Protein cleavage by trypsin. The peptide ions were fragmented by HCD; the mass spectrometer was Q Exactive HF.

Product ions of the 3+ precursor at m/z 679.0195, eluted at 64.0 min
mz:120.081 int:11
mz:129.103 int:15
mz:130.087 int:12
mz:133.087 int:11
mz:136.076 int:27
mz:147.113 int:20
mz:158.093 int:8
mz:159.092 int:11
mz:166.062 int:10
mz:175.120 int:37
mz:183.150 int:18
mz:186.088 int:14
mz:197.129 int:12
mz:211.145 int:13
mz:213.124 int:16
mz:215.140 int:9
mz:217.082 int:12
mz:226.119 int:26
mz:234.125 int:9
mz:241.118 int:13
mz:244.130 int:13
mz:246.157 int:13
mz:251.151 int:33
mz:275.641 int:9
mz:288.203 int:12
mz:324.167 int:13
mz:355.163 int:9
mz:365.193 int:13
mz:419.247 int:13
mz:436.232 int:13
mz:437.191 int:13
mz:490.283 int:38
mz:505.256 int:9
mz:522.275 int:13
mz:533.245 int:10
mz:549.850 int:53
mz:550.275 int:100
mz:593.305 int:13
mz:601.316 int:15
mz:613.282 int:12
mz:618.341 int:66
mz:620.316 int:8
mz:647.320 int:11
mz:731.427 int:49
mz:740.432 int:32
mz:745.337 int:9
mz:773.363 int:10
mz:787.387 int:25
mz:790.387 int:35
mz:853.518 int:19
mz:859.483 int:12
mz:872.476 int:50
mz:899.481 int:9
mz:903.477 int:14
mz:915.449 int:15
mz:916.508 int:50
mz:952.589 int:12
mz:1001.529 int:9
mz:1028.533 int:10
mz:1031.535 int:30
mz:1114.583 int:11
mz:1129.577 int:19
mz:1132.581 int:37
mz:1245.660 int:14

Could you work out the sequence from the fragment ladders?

The precursor m/z of 679.0195 at charge 3+ translates to a neutral mass of 2034.037 Da.

Stepping through the y ions from the C-terminus, beginning from water plus a proton (19.018):
y1 175.120: +156.102 = R
y2 288.203: +113.083 = L/I
y3 419.247: +131.044 = M
y4 490.283: +71.036 = A
y5 618.341: +128.058 = Q
y6 731.427: +113.086 = L/I
y7 859.483: +128.056 = Q
y8 916.508: +57.025 = G
y9 1031.535: +115.027 = D
y10 1132.581: +101.046 = T
y11 1245.660: +113.079 = L/I
Beyond the last y ion, up to the whole peptide (MH+): 789.38 = a gap of unknown composition

b ions read from the N-terminal end; the starting point is a proton (1.007):
b2 251.151: +250.144 = possibly H + L/I
b3 365.193: +114.042 = N
b4 436.232: +71.039 = A
b5 550.275: +114.043 = N
b ion 790.387: +240.112 = a gap of unknown composition
b ion 903.477: +113.090 = L/I

These singly charged ions give only part of the sequence: {250.144}NAN{240.112}LTDGQLQAMLR. Read L as L or I.

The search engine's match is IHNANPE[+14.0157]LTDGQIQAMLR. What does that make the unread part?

Gap 250.144 -> IH (250.143)
Gap 240.112 -> PE[+14.0157] (240.111)
Total: 2034.032 Da calculated, 2034.037 Da from the precursor.

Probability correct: 90%
Fragment assignments: 158.09 (y1-NH3), 175.12 (y1), 186.09 (int. NA), 197.13 (int. LT-H2O), 213.12 (int. PE[+14.0157]-CO), 215.14 (int. LT), 217.08 (int. TD), 241.12 (int. PE[+14.0157]), 251.15 (b2), 275.64 (b5^2+), 288.20 (y2), 324.17 (b6^2+), 355.16 (int. NPE[+14.0157]), 365.19 (b3), 419.25 (y3), 436.23 (b4), 437.19 (int. HNAN), 490.28 (y4), 533.25 (b5-NH3), 550.28 (b5), 601.32 (y5-NH3), 618.34 (y5), 731.43 (y6), 773.36 (b7-NH3), 790.39 (b7), 859.48 (y7), 899.48 (y8-NH3), 903.48 (b8), 916.51 (y8), 1031.54 (y9), 1132.58 (y10), 1245.66 (y11)